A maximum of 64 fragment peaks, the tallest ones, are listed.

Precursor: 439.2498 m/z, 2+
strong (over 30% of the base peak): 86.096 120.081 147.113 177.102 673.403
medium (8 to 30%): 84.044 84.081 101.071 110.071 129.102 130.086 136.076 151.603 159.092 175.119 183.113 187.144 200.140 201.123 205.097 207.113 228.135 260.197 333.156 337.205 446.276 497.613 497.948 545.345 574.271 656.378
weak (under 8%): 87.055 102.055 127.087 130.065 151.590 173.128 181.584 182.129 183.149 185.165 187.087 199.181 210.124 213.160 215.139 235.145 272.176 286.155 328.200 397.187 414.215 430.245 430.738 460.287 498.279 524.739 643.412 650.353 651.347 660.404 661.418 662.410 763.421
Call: GFQVWLK
Estimated probability: 0.98
Modifications: none; Molecular formula: C44H64N10O9; Error: -0.8 ppm; Bond coverage: 5 of 6; From protein: Transgelin (TAGLN, Q01995); Position in protein: 51-57; Termini: one end was not made by the enzyme; Order taken from the database: G1-F2
What each peak is: 120.081 -> immonium F, 177.102 -> a2, 86.096 -> immonium L/I, 673.403 -> y5, 147.113 -> y1, 545.345 -> y4, 84.044 -> immonium Q-NH3, 84.081 -> immonium K-NH3, 159.092 -> immonium W, 205.097 -> b2, 101.071 -> immonium Q, 129.102 -> y1-H2O, 130.086 -> y1-NH3, 260.197 -> y2, 446.276 -> y3, 200.140 -> QV-CO internal, 656.378 -> y5-NH3, 337.205 -> y5(2+), 333.156 -> b3, 228.135 -> QV internal, 430.245 -> prec-H2O(2+), 286.155 -> VW internal, 430.738 -> prec-NH3(2+), 414.215 -> b4-H2O, 187.087 -> b2-H2O

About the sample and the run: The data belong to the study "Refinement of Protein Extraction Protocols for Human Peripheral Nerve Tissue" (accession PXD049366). Taxonomy: Homo sapiens. Protease used: trypsin. The spectra come from Orbitrap Eclipse, and fragmentation was by HCD.